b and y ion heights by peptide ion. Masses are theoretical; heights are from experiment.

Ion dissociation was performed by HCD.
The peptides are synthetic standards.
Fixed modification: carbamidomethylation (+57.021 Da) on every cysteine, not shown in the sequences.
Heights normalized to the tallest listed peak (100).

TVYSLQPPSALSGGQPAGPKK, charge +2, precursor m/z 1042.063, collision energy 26
- (201.123,4) [b2+]
- (364.187,6) [b3+]
- (429.282,1) [y4+]
- (451.219,5) [b4+]
- (564.303,6) [b5+]
- (597.372,6) [y6+]
- (692.361,11) [b6+]
- (696.386,47) [y15++]
- (760.415,4) [y16++]
- (789.414,2) [b7+]
- (816.957,2) [y17++]
- (839.473,2) [y9+]
- (860.473,5) [y18++]
- (926.505,4) [y10+]
- (942.005,7) [y19++]
- (1039.589,4) [y11+]
- (1157.620,1) [b11+]
- (1197.659,1) [y13+]
- (1294.711,8) [y14+]
- (1391.764,100) [y15+]
- (1519.823,7) [y16+]
- (1654.844,1) [b17+]

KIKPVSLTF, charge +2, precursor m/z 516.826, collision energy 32
- (166.086,98) [y1+]
- (242.186,14) [b2+]
- (267.134,100) [y2+]
- (370.281,21) [b3+]
- (383.763,4) [b7++]
- (434.287,7) [b8++]
- (566.402,12) [b5+]
- (653.434,18) [b6+]
- (663.371,14) [y6+]
- (766.519,57) [b7+]
- (791.466,19) [y7+]
- (867.566,19) [b8+]
- (904.550,7) [y8+]

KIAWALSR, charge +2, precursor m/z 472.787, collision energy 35
- (175.119,7) [y1+]
- (242.186,5) [b2+]
- (262.151,2) [y2+]
- (313.223,3) [b3+]
- (375.235,5) [y3+]
- (446.272,15) [y4+]
- (632.352,25) [y5+]
- (703.389,100) [y6+]
- (816.473,36) [y7+]

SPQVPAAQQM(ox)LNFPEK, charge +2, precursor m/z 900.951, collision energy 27
- (147.113,2) [y1+]
- (185.092,4) [b2+]
- (313.151,39) [b3+]
- (373.208,18) [y3+]
- (412.219,67) [b4+]
- (509.272,1) [b5+]
- (520.277,5) [y4+]
- (580.309,3) [b6+]
- (634.320,4) [y5+]
- (651.346,3) [b7+]
- (695.345,35) [y12++]
- (744.879,7) [y13++]
- (747.404,2) [y6+]
- (779.405,2) [b8+]
- (857.435,4) [y15++]
- (894.439,3) [y7+]
- (1022.498,4) [y8+]
- (1150.556,5) [y9+]
- (1221.593,5) [y10+]
- (1281.626,1) [b12+]
- (1292.630,4) [y11+]
- (1389.683,100) [y12+]
- (1428.694,3) [b13+]
- (1488.752,5) [y13+]
- (1616.810,1) [y14+]

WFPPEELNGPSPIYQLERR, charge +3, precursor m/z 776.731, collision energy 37
- (166.114,18) [y2++]
- (175.119,86) [y1+]
- (331.220,12) [y2+]
- (537.806,26) [y8++]
- (573.347,10) [y4+]
- (629.849,12) [y10++]
- (658.359,88) [y11++]
- (715.381,45) [y12++]
- (771.923,38) [y13++]
- (836.444,54) [y14++]
- (900.966,50) [y15++]
- (949.492,100) [y16++]
- (998.018,36) [y17++]

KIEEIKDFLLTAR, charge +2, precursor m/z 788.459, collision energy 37
- (175.119,33) [y1+]
- (242.186,14) [b2+]
- (246.156,10) [y2+]
- (347.204,17) [y3+]
- (371.229,12) [b3+]
- (460.288,20) [y4+]
- (482.285,11) [y8++]
- (500.271,11) [b4+]
- (538.827,4) [y9++]
- (573.372,19) [y5+]
- (603.348,1) [y10++]
- (613.356,10) [b5+]
- (667.869,11) [y11++]
- (701.403,1) [b12++]
- (720.440,99) [y6+]
- (724.411,7) [y12++]
- (741.451,3) [b6+]
- (835.467,90) [y7+]
- (963.562,100) [y8+]
- (1076.646,47) [y9+]
- (1116.630,1) [b9+]
- (1205.689,34) [y10+]
- (1334.731,56) [y11+]
- (1447.816,13) [y12+]

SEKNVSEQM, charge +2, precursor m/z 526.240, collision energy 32
- (150.058,100) [y1+]
- (217.082,63) [b2+]
- (278.117,34) [y2+]
- (345.177,22) [b3+]
- (387.685,12) [b7++]
- (459.220,37) [b4+]
- (558.288,91) [b5+]
- (645.320,21) [b6+]
- (774.363,42) [b7+]
- (835.398,33) [y7+]

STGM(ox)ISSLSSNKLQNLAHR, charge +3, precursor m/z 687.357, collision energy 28
- (175.119,11) [y1+]
- (189.087,14) [b2+]
- (246.108,3) [b3+]
- (383.215,5) [y3+]
- (393.144,22) [b4+]
- (496.299,3) [y4+]
- (506.228,9) [b5+]
- (547.315,15) [y9++]
- (610.342,6) [y5+]
- (634.347,25) [y11++]
- (680.292,2) [b7+]
- (690.889,15) [y12++]
- (734.405,28) [y13++]
- (738.401,8) [y6+]
- (777.921,100) [y14++]
- (834.463,48) [y15++]
- (851.485,5) [y7+]
- (907.981,9) [y16++]
- (936.491,42) [y17++]

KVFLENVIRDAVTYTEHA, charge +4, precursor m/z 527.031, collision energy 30
- (227.114,25) [y2+]
- (228.171,3) [b2+]
- (309.186,2) [b5++]
- (310.637,13) [y5++]
- (356.156,9) [y3+]
- (361.161,13) [y6++]
- (366.208,1) [b6++]
- (375.239,4) [b3+]
- (415.742,2) [b7++]
- (429.247,1) [b11+++]
- (457.204,48) [y4+]
- (488.323,7) [b4+]
- (495.952,3) [b13+++]
- (550.335,2) [b9++]
- (581.778,2) [y10++]
- (607.848,23) [b10++]
- (617.366,7) [b5+]
- (620.267,43) [y5+]
- (638.320,25) [y11++]
- (643.367,100) [b11++]
- (687.854,7) [y12++]
- (692.901,47) [b12++]
- (721.315,33) [y6+]
- (731.409,12) [b6+]
- (743.425,21) [b13++]
- (744.876,9) [y13++]
- (809.397,1) [y14++]
- (830.477,2) [b7+]
- (1285.726,2) [b11+]

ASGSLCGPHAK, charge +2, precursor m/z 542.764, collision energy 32
- (147.113,15) [y1+]
- (159.076,43) [b2+]
- (216.098,3) [b3+]
- (218.150,18) [y2+]
- (303.130,12) [b4+]
- (355.209,7) [y3+]
- (391.703,7) [y7++]
- (416.214,4) [b5+]
- (435.219,16) [y8++]
- (452.262,18) [y4+]
- (463.729,45) [y9++]
- (507.245,58) [y10++]
- (509.283,35) [y5+]
- (669.314,83) [y6+]
- (782.398,36) [y7+]
- (867.378,11) [b9+]
- (869.430,36) [y8+]
- (926.451,100) [y9+]
- (938.415,4) [b10+]
- (1013.483,13) [y10+]